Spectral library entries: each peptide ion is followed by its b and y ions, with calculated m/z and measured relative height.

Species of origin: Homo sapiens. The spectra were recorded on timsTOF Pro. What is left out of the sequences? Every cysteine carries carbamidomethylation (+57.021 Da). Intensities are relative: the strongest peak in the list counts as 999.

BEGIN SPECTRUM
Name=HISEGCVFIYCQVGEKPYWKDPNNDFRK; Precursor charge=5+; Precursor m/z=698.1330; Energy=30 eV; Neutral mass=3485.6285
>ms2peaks
{251.150, 306} "b2";{338.182, 142} "b3";{445.728, 164} "y7^2+";{450.282, 355} "y3";
{465.711, 107} "b8^2+";{522.253, 449} "b9^2+";{524.246, 204} "b5";{567.289, 195} "y9^2+";
{603.784, 160} "b10^2+";{660.328, 240} "y10^2+";{679.352, 93} "y5";{684.277, 444} "b6";
{783.345, 999} "b7";{790.386, 133} "y12^2+";{793.395, 315} "y6";{890.448, 302} "y7";
{918.955, 182} "y14^2+";{930.414, 204} "b8";{947.466, 120} "y15^2+";{997.000, 240} "y16^2+";
{1005.475, 178} "y8";{1043.498, 44} "b9";{1061.029, 262} "y17^2+";{1133.570, 355} "y9";
{1141.045, 271} "y18^2+";{1222.576, 98} "y19^2+"
END SPECTRUM

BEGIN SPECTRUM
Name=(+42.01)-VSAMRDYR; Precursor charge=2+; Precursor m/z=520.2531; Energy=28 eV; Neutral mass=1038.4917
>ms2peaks
{229.118, 485} "b2";{431.196, 999} "b4";{453.209, 495} "y3";{587.297, 447} "b5";
{609.310, 466} "y4";{811.388, 219} "y6"
END SPECTRUM

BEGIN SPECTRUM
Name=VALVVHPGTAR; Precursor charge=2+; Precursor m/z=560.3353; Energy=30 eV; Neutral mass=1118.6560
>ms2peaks
{284.197, 389} "b3";{347.204, 222} "y3";{383.265, 328} "b4";{404.225, 350} "y4";
{482.334, 300} "b5";{501.278, 999} "y5";{619.393, 339} "b6";{638.337, 572} "y6";
{737.405, 782} "y7";{836.474, 266} "y8";{949.558, 117} "y9";{1020.595, 189} "y10"
END SPECTRUM

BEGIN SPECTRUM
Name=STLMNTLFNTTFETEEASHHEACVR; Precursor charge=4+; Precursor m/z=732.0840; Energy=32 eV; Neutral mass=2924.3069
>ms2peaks
{302.171, 840} "b3";{433.212, 682} "b4";{434.218, 268} "y3";{498.227, 853} "y8^2+";
{547.254, 353} "b5";{598.267, 999} "y10^2+";{634.298, 682} "y5";{648.302, 122} "b6";
{662.789, 487} "y11^2+";{713.312, 646} "y12^2+";{771.357, 597} "y6";{777.834, 378} "y13^2+";
{851.368, 999} "y14^2+";{908.416, 219} "y7";{952.416, 366} "y16^2+";{1009.437, 122} "y17^2+";
{1022.498, 292} "b9";{1082.971, 658} "y18^2+";{1139.513, 682} "y19^2+"
END SPECTRUM

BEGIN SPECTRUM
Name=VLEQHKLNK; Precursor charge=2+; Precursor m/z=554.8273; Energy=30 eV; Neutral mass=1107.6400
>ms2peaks
{213.160, 234} "b2";{261.156, 786} "y2";{342.202, 227} "b3";{374.240, 928} "y3";
{470.261, 213} "b4";{502.335, 623} "y4";{607.320, 64} "b5";{639.394, 645} "y5";
{735.415, 269} "b6";{767.452, 666} "y6";{848.499, 198} "b7";{896.495, 999} "y7";
{962.542, 411} "b8";{1009.579, 78} "y8"
END SPECTRUM

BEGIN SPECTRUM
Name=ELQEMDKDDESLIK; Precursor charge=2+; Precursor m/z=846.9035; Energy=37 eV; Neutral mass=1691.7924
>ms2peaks
{260.197, 929} "y2";{460.313, 830} "y4";{500.235, 549} "b4";{589.356, 633} "y5";
{631.276, 999} "b5";{704.383, 605} "y6";{819.409, 310} "y7";{947.504, 535} "y8";
{1062.531, 267} "y9";{1104.451, 549} "b9";{1193.572, 464} "y10";{1233.494, 281} "b10";
{1320.526, 591} "b11";{1322.614, 422} "y11";{1433.610, 127} "b12";{1450.673, 380} "y12";
{1546.694, 141} "b13"
END SPECTRUM

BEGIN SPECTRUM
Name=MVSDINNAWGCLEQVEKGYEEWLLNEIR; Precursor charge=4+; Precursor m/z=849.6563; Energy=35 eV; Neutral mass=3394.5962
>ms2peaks
{288.203, 758} "y2";{417.246, 370} "y3";{433.175, 790} "b4";{531.289, 951} "y4";
{546.259, 999} "b5";{644.373, 854} "y5";{660.302, 306} "b6";{757.457, 677} "y6";
{1154.568, 677} "y18^2+"
END SPECTRUM

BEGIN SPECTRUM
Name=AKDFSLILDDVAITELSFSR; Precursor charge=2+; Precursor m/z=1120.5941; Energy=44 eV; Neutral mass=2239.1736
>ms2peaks
{662.351, 999} "b6";{775.435, 410} "b7";{888.519, 999} "b8";{1023.547, 642} "y9";
{1122.615, 678} "y10";{1217.641, 820} "b11";{1237.642, 624} "y11";{1288.678, 161} "b12";
{1465.753, 928} "y13"
END SPECTRUM

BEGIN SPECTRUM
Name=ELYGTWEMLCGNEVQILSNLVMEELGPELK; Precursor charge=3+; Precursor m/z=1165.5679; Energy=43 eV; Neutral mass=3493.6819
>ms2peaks
{486.292, 626} "y4";{543.314, 626} "y5";{656.398, 320} "y6";{686.363, 999} "y12^2+";
{879.388, 133} "b7";{1045.523, 120} "y9";{1144.592, 280} "y10";{1283.543, 266} "b10";
{1371.719, 280} "y12";{1458.751, 120} "y13"
END SPECTRUM

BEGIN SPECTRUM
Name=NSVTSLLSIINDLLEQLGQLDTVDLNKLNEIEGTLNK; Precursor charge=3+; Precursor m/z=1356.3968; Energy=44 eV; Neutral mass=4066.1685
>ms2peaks
{602.314, 926} "b6";{661.352, 363} "y6";{802.430, 836} "b8";{915.515, 763} "b9";
{958.502, 872} "y17^2+";{1015.044, 999} "y18^2+";{1017.521, 164} "y9";{1028.599, 454} "b10";
{1107.584, 690} "y20^2+";{1164.126, 872} "y21^2+";{1258.700, 345} "y11";{1292.677, 418} "y23^2+";
{1349.219, 944} "y24^2+";{1463.274, 836} "y26^2+";{1483.837, 200} "b14";{1520.296, 527} "y27^2+";
{1676.896, 327} "y30^2+"
END SPECTRUM

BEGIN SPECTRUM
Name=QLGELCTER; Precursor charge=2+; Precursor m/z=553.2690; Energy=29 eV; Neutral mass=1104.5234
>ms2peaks
{304.162, 922} "y2";{405.209, 346} "y3";{541.298, 845} "b5";{565.240, 999} "y4";
{807.367, 768} "y6";{864.388, 788} "y7";{977.472, 672} "y8"
END SPECTRUM

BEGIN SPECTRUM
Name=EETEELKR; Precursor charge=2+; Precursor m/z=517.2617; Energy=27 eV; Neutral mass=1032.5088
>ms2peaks
{259.092, 447} "b2";{303.214, 686} "y2";{360.140, 328} "b3";{416.298, 731} "y3";
{489.183, 641} "b4";{545.341, 701} "y4";{618.225, 999} "b5";{674.383, 910} "y5";
{731.309, 134} "b6";{775.431, 895} "y6";{859.404, 671} "b7";{904.473, 462} "y7"
END SPECTRUM

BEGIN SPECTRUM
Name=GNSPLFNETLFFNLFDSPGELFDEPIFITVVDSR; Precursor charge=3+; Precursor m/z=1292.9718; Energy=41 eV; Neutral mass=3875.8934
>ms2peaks
{476.246, 626} "y4";{573.830, 610} "y10^2+";{575.315, 542} "y5";{616.309, 982} "b6";
{676.362, 847} "y6";{789.446, 356} "y7";{859.394, 440} "b8";{936.515, 813} "y8";
{1011.015, 813} "y18^2+";{1068.528, 999} "y19^2+";{1073.526, 677} "b10";{1146.652, 372} "y10";
{1220.595, 186} "b11";{1275.694, 508} "y11";{1329.160, 152} "y23^2+";{1367.663, 610} "b12";
{1402.695, 796} "y24^2+";{1537.790, 152} "y13";{1594.790, 152} "b14";{1631.303, 491} "y28^2+"
END SPECTRUM

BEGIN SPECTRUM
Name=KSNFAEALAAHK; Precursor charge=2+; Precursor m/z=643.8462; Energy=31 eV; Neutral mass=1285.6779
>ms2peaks
{284.172, 968} "y2";{355.209, 739} "y3";{426.246, 999} "y4";{477.246, 635} "b4";
{539.330, 864} "y5";{548.283, 583} "b5";{610.367, 603} "y6";{677.325, 416} "b6";
{739.410, 385} "y7";{748.362, 416} "b7";{810.447, 603} "y8";{861.446, 219} "b8";
{932.484, 874} "b9";{957.515, 479} "y9";{1003.521, 416} "b10";{1071.558, 385} "y10";
{1140.580, 270} "b11";{1158.590, 208} "y11"
END SPECTRUM